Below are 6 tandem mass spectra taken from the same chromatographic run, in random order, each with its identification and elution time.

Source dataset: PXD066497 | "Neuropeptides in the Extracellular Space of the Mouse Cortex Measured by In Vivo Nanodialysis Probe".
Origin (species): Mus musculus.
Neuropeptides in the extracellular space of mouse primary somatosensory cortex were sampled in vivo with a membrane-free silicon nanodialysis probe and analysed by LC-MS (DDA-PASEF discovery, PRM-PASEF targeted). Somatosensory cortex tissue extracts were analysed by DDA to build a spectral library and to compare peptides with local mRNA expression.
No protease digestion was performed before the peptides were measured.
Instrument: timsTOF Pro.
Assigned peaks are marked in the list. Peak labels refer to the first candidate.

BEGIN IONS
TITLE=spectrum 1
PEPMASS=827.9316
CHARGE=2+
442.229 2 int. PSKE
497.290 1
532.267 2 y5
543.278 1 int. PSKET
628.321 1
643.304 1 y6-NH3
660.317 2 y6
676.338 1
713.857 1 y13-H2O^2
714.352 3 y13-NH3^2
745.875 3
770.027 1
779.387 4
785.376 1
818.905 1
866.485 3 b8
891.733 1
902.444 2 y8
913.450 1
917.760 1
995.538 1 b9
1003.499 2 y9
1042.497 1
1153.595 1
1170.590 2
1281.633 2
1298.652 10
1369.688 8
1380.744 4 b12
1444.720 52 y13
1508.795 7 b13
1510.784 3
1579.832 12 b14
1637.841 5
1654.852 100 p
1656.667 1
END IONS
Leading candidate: PLPSKETIEQEKQAG (secure, 99%)
Recorded at 11.9 min

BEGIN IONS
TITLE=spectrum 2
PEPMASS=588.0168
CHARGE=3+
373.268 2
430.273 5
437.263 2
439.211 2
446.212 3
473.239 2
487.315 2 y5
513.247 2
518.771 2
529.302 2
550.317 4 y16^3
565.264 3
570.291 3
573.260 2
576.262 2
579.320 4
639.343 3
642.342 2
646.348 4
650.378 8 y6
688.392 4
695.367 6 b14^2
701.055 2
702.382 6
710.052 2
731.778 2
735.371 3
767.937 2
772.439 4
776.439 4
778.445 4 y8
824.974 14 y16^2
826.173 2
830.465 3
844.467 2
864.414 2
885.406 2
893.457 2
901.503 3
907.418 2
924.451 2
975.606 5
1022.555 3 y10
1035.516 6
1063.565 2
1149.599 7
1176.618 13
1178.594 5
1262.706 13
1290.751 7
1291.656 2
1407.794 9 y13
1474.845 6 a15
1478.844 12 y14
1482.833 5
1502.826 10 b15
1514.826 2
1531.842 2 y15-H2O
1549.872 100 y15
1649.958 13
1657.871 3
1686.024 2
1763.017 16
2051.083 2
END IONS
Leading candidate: IVAAKRTPFGAYGGLLK (secure, 99%)
Recorded at 14.7 min

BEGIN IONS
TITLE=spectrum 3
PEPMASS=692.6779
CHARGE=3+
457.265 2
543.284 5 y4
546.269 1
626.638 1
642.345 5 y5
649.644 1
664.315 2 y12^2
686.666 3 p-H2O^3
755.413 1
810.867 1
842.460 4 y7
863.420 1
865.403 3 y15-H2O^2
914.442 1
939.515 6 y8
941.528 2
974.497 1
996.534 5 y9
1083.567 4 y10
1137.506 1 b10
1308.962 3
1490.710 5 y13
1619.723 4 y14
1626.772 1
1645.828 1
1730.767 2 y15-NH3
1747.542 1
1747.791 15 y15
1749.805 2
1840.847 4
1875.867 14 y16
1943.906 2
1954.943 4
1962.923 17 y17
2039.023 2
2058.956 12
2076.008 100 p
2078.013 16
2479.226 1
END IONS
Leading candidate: ISKQEYDESGPSIVHRKC (secure, 99%)
Recorded at 8.5 min

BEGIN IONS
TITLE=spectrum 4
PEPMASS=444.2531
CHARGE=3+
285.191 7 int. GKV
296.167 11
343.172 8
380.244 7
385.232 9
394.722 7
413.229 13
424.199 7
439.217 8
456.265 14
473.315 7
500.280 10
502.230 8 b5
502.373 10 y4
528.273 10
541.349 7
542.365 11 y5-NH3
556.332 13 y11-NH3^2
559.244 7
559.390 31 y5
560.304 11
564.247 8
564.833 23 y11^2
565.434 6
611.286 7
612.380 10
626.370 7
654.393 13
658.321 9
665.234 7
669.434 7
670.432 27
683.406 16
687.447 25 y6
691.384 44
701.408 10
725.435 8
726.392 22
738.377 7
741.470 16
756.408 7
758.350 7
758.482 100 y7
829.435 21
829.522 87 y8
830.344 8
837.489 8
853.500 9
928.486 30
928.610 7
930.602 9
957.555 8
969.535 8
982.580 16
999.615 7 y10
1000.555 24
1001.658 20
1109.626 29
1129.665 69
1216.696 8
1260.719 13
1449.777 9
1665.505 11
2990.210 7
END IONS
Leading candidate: AMEAVAAQGKVKK (secure, 99%)
Recorded at 6.9 min

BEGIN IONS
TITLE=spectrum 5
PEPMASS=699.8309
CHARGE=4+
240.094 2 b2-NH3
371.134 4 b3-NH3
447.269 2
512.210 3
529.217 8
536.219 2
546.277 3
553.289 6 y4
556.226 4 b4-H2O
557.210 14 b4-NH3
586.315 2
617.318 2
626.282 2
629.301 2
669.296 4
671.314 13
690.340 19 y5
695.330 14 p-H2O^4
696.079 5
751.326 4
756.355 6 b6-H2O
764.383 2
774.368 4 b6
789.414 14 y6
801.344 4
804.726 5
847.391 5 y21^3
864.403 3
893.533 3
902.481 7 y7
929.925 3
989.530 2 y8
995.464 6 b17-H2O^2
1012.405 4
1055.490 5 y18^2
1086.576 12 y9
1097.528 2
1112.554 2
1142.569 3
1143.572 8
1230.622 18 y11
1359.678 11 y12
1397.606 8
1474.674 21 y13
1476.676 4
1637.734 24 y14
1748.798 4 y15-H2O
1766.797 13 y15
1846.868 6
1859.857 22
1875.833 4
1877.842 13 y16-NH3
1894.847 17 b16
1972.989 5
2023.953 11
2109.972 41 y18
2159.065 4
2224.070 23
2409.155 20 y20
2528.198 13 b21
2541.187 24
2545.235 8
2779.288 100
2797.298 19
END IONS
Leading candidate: QQMWISKQEYDESGPSIVHRKCF (secure, 99%)
Recorded at 14.4 min

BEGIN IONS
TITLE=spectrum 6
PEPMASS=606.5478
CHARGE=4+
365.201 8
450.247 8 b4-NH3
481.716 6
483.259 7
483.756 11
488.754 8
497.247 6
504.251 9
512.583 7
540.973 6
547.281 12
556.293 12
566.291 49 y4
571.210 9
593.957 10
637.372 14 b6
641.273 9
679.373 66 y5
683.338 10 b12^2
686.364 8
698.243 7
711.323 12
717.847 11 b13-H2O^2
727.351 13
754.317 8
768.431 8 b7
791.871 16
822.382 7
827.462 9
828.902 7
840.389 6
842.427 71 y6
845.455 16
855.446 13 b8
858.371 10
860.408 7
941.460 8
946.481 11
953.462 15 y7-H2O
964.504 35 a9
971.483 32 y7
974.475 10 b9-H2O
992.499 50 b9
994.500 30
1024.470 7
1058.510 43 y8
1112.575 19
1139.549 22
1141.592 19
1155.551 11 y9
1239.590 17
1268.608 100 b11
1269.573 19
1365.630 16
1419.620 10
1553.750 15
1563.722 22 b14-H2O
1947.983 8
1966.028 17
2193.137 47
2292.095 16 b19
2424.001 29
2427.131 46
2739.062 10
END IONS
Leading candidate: (pyro)-QRAKVAMSHFEPSEYIRYDL (secure, 99%)
Recorded at 17.6 min